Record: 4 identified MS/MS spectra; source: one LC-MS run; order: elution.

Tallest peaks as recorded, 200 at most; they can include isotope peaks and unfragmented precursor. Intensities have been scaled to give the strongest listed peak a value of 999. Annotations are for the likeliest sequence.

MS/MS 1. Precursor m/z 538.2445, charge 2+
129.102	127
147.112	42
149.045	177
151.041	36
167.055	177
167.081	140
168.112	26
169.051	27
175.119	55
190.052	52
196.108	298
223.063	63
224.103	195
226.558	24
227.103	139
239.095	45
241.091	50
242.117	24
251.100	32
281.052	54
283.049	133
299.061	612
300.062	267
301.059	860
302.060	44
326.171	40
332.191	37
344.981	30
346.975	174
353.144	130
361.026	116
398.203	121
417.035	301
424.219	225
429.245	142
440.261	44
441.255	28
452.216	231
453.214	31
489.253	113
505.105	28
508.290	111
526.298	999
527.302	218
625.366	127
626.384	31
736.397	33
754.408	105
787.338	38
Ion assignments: y(1)-H2O at 129.102; y(1) at 147.112; b(3)-H3PO4 at 224.103; internal-PEV at 326.171; y(4) at 332.191; b(4)-H3PO4 at 353.144; y(5) at 429.245; b(5)-H3PO4 at 452.216; p-H3PO4++ at 489.253; y(6) at 526.298; y(6) M+1 at 527.302; y(7) at 625.366; y(8)-H2O at 736.397; y(8) at 754.408
Call: GS(ph)PEVPPGGAK, probability 99%
Modifications: phosphorylation on S2; Precursor mass error: -0.2 ppm; Neutral mass: 1074.474 Da

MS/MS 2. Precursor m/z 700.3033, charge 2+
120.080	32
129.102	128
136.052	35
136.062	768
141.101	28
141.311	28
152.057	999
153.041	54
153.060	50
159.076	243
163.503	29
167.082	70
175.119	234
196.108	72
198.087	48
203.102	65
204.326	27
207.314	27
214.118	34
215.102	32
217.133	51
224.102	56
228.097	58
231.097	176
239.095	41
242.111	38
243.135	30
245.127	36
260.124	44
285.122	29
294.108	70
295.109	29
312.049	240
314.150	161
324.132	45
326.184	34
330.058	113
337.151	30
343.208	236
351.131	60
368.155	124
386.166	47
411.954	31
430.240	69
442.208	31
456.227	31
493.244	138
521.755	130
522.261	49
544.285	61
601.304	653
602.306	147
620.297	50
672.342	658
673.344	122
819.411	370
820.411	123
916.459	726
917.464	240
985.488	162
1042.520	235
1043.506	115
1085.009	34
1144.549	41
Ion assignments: imm(F) at 120.080; b(2) at 159.076; y(1) at 175.119; internal-PF-CO at 217.133; b(3)-H2O at 242.111; internal-PF at 245.127; b(3) at 260.124; y(3)-NH3 at 326.184; y(3) at 343.208; b(5)-H3PO4 at 386.166; y(4) at 430.240; y(10)-H3PO4++ at 493.244; y(11)-H3PO4++ at 521.755; y(11)-H3PO4++ M+1 at 522.261; y(5) at 544.285; y(6) at 601.304; y(6) M+1 at 602.306; y(7) at 672.342; y(7) M+1 at 673.344; y(8) at 819.411; y(8) M+1 at 820.411; y(9) at 916.459; y(9) M+1 at 917.464; y(10)-H3PO4 at 985.488
Call: TGTGS(ph)PFAGNSPAR, probability 99%
Modifications: phosphorylation on S5; Precursor mass error: -0.6 ppm; Neutral mass: 1398.592 Da

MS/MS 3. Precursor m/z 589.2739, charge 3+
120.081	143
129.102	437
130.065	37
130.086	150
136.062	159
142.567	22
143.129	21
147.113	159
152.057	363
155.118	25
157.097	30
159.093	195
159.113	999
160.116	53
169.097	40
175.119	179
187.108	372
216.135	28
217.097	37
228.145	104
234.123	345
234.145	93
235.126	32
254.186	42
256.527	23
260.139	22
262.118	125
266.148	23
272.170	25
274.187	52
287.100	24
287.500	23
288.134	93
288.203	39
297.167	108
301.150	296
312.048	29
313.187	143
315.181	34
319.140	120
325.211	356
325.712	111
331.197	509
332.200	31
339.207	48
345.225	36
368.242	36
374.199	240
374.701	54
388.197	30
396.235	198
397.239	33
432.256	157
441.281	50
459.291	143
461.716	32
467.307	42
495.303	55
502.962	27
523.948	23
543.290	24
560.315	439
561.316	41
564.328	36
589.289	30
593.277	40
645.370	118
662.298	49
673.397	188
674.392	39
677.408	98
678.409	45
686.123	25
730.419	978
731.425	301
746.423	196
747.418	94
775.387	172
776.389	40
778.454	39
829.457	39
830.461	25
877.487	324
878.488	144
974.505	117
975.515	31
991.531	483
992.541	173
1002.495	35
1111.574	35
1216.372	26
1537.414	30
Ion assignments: y(1)-H2O at 129.102; y(1)-NH3 at 130.086; y(1) at 147.113; y(3)-H2O++ at 157.097; imm(W) at 159.093; y(2)-H2O at 216.135; b(2) at 228.145; y(2) at 234.145; b(5)-H2O++ at 288.134; b(3)-H3PO4 at 297.167; y(3)-H2O at 313.187; y(3) at 331.197; y(3) M+1 at 332.200; b(7)-H3PO4++ at 388.197; b(4)-H3PO4 at 396.235; b(4)-H3PO4 M+1 at 397.239; y(4)-H2O at 441.281; y(4) at 459.291; b(8)-H3PO4++ at 461.716; b(5)-H3PO4 at 495.303; b(5) at 593.277; y(5) at 645.370; b(6)-H3PO4 at 662.298; y(6) at 746.423; b(7)-H3PO4 at 775.387; b(7)-H3PO4 M+1 at 776.389; y(7)-CH4SO at 829.457; y(7)-CH4SO M+1 at 830.461
Call: RAS(ph)VVS(ph)LM(ox)TWKPSK, probability 99%
Modifications: phosphorylation on S3, phosphorylation on S6 and oxidation on M8; Precursor mass error: -2.1 ppm; Neutral mass: 1764.800 Da

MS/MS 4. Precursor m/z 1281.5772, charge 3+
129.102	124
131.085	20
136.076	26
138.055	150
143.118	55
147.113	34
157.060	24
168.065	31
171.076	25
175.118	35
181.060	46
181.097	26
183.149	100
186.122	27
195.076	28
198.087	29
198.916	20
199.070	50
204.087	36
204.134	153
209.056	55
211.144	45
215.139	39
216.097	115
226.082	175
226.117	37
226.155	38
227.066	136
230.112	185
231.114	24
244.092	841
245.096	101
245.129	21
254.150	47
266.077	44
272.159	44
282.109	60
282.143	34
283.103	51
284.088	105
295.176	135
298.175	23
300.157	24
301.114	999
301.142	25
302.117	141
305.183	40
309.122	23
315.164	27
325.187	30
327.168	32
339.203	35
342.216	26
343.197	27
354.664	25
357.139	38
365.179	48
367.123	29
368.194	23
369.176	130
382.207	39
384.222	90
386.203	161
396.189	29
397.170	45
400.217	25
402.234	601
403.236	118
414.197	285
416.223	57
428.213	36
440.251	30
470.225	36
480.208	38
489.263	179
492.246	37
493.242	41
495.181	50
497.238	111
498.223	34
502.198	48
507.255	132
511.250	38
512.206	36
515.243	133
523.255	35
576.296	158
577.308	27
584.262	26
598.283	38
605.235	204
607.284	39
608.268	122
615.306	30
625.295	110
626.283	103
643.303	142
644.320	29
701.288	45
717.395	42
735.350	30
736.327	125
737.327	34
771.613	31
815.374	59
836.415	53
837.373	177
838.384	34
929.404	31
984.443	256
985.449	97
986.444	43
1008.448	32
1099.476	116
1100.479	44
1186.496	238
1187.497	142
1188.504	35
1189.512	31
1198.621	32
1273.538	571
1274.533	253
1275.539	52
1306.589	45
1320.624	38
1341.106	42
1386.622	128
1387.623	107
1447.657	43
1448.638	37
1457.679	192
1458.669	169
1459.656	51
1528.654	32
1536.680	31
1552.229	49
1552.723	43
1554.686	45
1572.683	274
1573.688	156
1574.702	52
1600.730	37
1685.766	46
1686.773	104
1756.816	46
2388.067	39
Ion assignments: y(1)-H2O at 129.102; y(1) at 147.113; internal-PL-CO at 183.149; y(2)-H2O at 186.122; y(2) at 204.134; internal-PL at 211.144; internal-IT at 215.139; a(2) at 216.097; b(2)-H2O at 226.082; internal-QP at 226.117; internal-PK at 226.155; b(2)-NH3 at 227.066; internal-TQ at 230.112; internal-TQ M+1 at 231.114; b(2) at 244.092; b(2) M+1 at 245.096; internal-GIT-H2O at 254.150; internal-GIT at 272.159; internal-EGI-H2O at 282.143; b(3)-H2O at 283.103; b(3)-NH3 at 284.088; internal-EGI at 300.157; b(3) at 301.114; b(3) M+1 at 302.117; y(3) at 305.183; internal-ITQ-H2O at 325.187; internal-TQP at 327.168; internal-QPL at 339.203; internal-ITQ at 343.197; y(4)-H2O at 384.222; a(4) at 386.203; b(4)-H2O at 396.189; b(4)-NH3 at 397.170; internal-GITQ at 400.217; y(4) at 402.234; y(4) M+1 at 403.236; b(4) at 414.197; internal-DQAI at 428.213; internal-ITQP at 440.251; y(5) at 489.263; b(5)-H2O at 497.238; b(5)-NH3 at 498.223; internal-PMGTD at 502.198; b(5) at 515.243; y(6) at 576.296; internal-PDS(ph)PK at 605.235; a(6) at 615.306; b(6)-H2O at 625.295; b(6)-NH3 at 626.283; b(6) at 643.303; y(7) at 736.327; y(7) M+1 at 737.327; b(8)-NH3 at 836.415; y(8) at 837.373; y(9) at 984.443; y(9) M+1 at 985.449; y(9) M+2 at 986.444; y(10) at 1099.476; y(10) M+1 at 1100.479; y(11) at 1186.496; y(11) M+1 at 1187.497; y(11) M+2 at 1188.504; y(11) M+3 at 1189.512; y(12) at 1273.538; y(12) M+1 at 1274.533; y(12) M+2 at 1275.539; y(13) at 1386.622; y(13) M+1 at 1387.623; b(13) at 1457.679; y(15)-H2O at 1554.686; y(15) at 1572.683; y(15) M+1 at 1573.688; y(15) M+2 at 1574.702; y(30)++ at 1600.730; b(15) at 1685.766; y(17) at 1756.816
Call: NEGITQPLPDS(ph)PKPMGTDQAIDALSSDFTC(cam)SSPTGK, probability 98%
Modifications: phosphorylation on S11 and carbamidomethylation on C30; Precursor mass error: +0.9 ppm; Neutral mass: 3841.710 Da

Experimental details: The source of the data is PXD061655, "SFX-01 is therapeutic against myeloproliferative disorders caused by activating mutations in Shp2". Source species: Mus musculus. The study tests whether the sulforaphane complex SFX-01 inhibits hyperactive Shp2 in a Ptpn11 D61G mouse model of Noonan syndrome. For phosphoproteomics, CD11b+ myeloid bone marrow cells from wild-type or Ptpn11 D61G heterozygous mice were treated with PBS or 10 µM SFX-01 for 2 h, and their phosphopeptides were profiled. Sample details: material: CD11b+ myeloid bone marrow cells; genotype: Ptpn11 D61G heterozygous; time: 2 h; medium: serum-free medium; extract: TiO2-enriched phosphopeptides. Enzyme used for proteolysis: trypsin. What were the spectra measured on? Q Exactive.